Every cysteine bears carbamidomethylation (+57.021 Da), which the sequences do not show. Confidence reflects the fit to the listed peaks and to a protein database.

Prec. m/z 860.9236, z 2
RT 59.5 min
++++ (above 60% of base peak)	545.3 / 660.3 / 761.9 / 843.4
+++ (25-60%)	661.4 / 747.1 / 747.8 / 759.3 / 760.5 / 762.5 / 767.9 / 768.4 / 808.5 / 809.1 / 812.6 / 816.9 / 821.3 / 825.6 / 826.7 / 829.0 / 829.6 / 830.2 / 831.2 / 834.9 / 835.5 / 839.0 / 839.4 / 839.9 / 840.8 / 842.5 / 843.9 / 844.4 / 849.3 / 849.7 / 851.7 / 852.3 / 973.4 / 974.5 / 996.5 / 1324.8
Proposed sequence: TVGFTEIDVVDPESGR, probability 90%
Modified residues: none
Formula: C74H117N19O28
Calculated mass: 1719.8315 Da
Intensity explained: 18%
Bonds covered: 4 of 15
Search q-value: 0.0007
Observed mass: 1719.833 Da
Order not fixed by the main ion series: T1-I7, D8-V9, P12-R16
Peak identities: 545.3 y5, 660.3 y6, 661.4 y6 13C, 759.3 y7, 852.3 parent-18^2, 973.4 y9

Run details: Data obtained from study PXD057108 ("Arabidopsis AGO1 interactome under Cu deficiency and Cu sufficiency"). The sample is from Arabidopsis thaliana. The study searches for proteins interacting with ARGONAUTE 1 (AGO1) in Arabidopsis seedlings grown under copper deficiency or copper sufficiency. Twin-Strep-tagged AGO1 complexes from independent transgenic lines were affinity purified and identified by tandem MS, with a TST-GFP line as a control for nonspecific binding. Conditions of this sample: strain: Col-0; material: seedlings; time: 12 days growth; extract: Strep-Tactin affinity purification of TST-AGO1 complexes. Protease for the digest: trypsin. MS/MS on Orbitrap Fusion, fragmentation by CID. Fragments were measured at unit resolution, so match them within 0.5 m/z.